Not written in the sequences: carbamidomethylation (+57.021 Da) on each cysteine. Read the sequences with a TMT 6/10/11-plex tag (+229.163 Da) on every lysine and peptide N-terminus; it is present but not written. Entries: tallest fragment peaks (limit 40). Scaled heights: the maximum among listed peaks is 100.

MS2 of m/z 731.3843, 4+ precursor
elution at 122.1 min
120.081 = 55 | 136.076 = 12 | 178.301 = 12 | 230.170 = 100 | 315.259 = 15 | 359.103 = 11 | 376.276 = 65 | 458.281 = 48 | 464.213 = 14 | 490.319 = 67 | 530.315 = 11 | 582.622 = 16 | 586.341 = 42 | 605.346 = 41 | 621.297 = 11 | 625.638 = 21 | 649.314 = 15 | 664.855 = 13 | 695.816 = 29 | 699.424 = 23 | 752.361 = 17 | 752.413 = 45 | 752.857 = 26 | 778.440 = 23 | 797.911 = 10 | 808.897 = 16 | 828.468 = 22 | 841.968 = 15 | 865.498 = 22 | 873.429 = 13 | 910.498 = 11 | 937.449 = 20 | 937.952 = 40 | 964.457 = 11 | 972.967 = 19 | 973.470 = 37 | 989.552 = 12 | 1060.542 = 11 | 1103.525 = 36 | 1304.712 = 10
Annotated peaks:
376.276,y1 +K
490.319,y2 +N
605.346,y3 +D
752.413,y4 +F
865.498,y5 +I
664.855,y9^2
841.968,y12^2 +QLI
910.498,y13^2 +H
458.281,b2 +ID
586.341,b3 +Q
699.424,b4 +L
828.468,b5 +E
1103.525,b7 +CD
797.911,b11^2
937.449,b13^2 +QE[+21.9819]
972.967,b14^2 +A
964.457,b14-17^2
315.259,a1
464.213,internal IQE[+21.9819]A
120.081,immonium F
230.170,intact tag
937.952,b13^2 M+1
973.470,b14^2 M+1
Candidate: IDQLECDHQLIQEALIFDNK with a sodium ion in place of a proton (+21.982 Da); the site is not settled
Certainty: 0.90

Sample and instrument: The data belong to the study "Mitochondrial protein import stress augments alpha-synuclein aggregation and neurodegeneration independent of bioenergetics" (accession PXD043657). Species of origin: Mus musculus. Sample conditions: material: spinal cord, Triton X-100 insoluble fraction; extract: 0.5% Triton X-100 insoluble fraction. Digestion enzyme: trypsin. The measurements were made on Orbitrap Fusion Lumos.